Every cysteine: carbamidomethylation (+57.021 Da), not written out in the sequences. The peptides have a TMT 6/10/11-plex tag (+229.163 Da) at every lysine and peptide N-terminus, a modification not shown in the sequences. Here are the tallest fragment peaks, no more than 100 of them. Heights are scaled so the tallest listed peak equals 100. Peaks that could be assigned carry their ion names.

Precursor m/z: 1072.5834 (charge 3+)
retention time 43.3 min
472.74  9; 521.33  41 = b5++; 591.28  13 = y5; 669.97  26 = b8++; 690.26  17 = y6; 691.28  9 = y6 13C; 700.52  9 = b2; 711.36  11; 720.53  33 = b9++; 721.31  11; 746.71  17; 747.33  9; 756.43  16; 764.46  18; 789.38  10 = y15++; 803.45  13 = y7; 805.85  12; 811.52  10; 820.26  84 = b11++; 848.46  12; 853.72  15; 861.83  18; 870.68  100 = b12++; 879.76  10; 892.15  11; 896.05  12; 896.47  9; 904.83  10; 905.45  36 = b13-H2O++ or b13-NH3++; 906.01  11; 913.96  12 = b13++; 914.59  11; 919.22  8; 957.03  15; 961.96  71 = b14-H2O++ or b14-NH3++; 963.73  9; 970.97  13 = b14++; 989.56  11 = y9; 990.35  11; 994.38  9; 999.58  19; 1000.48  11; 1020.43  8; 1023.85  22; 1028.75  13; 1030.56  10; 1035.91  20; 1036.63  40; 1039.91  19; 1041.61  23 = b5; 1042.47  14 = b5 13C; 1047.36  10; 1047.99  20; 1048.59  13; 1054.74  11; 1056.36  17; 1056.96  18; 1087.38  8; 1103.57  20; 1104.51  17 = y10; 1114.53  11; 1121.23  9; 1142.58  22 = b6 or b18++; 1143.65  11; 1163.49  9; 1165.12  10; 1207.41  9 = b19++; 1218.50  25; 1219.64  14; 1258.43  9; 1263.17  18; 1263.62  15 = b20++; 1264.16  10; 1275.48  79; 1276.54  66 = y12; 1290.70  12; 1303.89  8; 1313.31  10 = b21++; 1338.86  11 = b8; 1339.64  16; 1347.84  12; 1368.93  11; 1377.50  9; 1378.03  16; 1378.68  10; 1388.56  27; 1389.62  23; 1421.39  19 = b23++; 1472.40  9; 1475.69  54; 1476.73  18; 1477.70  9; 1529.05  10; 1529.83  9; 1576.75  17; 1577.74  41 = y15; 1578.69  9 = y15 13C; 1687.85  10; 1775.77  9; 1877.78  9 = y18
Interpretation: KLPEDTPVTAQTSIGDN(deam)GEIVESTVR
ID confidence: likely
Alternatives: KLPEDTPVTAQ(deam)TSIGDNGEIVESTVR, unlikely; KLPEDTPVTAQTSIGDNGEIVESTVR at M+1, unlikely
Source protein: Glucans biosynthesis protein G (mdoG, P67556); Species: Escherichia coli

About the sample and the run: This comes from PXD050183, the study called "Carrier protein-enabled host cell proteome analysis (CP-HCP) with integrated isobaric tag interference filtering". Species of origin: Escherichia coli. Recorded for this sample: strain: DH5-alpha; material: cell lysate digest; medium: LB broth. Digest: trypsin. Instrument: Orbitrap Fusion; fragmentation: CID. Fragments were measured at unit resolution, so match them within 0.5 m/z.